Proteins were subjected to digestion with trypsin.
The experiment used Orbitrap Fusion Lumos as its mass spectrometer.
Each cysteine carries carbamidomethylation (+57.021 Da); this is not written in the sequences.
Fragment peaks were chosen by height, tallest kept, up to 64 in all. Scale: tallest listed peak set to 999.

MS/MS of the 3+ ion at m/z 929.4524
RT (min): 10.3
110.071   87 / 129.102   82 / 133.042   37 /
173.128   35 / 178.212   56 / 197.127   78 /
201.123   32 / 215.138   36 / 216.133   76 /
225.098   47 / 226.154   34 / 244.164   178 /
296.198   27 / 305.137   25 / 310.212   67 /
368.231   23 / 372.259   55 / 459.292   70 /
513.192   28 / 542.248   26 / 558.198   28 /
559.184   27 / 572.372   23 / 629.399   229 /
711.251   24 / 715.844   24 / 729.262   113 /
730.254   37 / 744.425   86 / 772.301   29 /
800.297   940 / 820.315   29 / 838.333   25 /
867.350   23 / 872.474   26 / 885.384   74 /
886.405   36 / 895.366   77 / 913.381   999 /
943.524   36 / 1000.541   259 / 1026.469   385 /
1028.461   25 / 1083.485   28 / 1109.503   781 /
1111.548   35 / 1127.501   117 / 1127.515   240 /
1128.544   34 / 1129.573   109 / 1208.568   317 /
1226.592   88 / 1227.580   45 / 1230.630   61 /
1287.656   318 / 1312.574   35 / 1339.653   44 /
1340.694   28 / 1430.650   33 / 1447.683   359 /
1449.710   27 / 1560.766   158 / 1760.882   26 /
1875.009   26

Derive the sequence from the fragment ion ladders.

For precursor m/z 929.4524 and charge 3+: neutral mass 2785.335 Da.

Start at 19.018 (water plus a proton) and follow the y series from the C-terminus:
y2 244.164: +225.146 = a gap that could be K + P
y3 372.259: +128.095 = K
y4 459.292: +87.033 = S
y5 572.372: +113.080 = L/I
y6 629.399: +57.027 = G
y7 744.425: +115.026 = D
y8 872.474: +128.049 = Q
y9 943.524: +71.050 = A
y10 1000.541: +57.017 = G
y11 1129.573: +129.032 = E
y12 1230.630: +101.057 = T
y13 1287.656: +57.026 = G
y14 1447.683: +160.027 = C(+57.02)
y15 1560.766: +113.083 = L/I
y17 1760.882: +200.116 = a gap that could be L/I + S, or T + V
Last y -> MH+ (whole peptide): 1025.46 = an open gap

b ladder, starting at 1.007 for a proton, read from the N-terminus:
b2 225.098: +224.091 = a gap that could be H + S
b4 513.192: +288.094 = a gap that could be C(+57.02) + Q
b6 729.262: +216.070 = a gap that could be D + T, or E + S
b7 800.297: +71.035 = A
b8 913.381: +113.084 = L/I
b9 1026.469: +113.088 = L/I
b10 1127.515: +101.046 = T
b11 1226.592: +99.077 = V

The steps fix [224.091 Da][288.094 Da][216.070 Da]ALLTVLCGTEGAQDGLSK[225.146 Da], where a mass stands for residues that they leave open. Each L may be isoleucine.

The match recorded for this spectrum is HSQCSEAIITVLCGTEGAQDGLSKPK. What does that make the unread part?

Gap 224.091 -> HS (224.091)
Gap 288.094 -> QC[Carbamidomethyl] (288.089)
Gap 216.070 -> SE (216.075)
Gap 225.146 -> PK (225.148)
The peptide's calculated mass is 2785.337 Da.

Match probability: 0.99
Annotated peaks:
| m/z | ion |
|---|---|
| 244.164 | y2 |
| 372.259 | y3 |
| 459.292 | y4 |
| 572.372 | y5 |
| 629.399 | y6 |
| 744.425 | y7 |
| 872.474 | y8 |
| 943.524 | y9 |
| 1000.541 | y10 |
| 1129.573 | y11 |
| 1230.630 | y12 |
| 1287.656 | y13 |
| 1447.683 | y14 |
| 1560.766 | y15 |
| 1760.882 | y17 |
| 225.098 | b2 |
| 513.192 | b4 |
| 729.262 | b6 |
| 800.297 | b7 |
| 913.381 | b8 |
| 1026.469 | b9 |
| 1127.515 | b10 |
| 1226.592 | b11 |
| 1339.653 | b12 |
| 129.102 | y1-H2O |
| 226.154 | y2-H2O |
| 1430.650 | y14-NH3 |
| 711.251 | b6-H2O |
| 895.366 | b8-H2O |
| 1109.503 | b10-H2O |
| 1208.568 | b11-H2O |
| 885.384 | b16-NH3 2+ |
| 772.301 | a7 |
| 173.128 | internal TV-CO |
| 197.127 | internal IT-H2O |
| 201.123 | internal TV |
| 215.138 | internal IT |
| 216.133 | internal SK |
| 110.071 | Imm-H |
| 133.042 | Imm-C(cam) |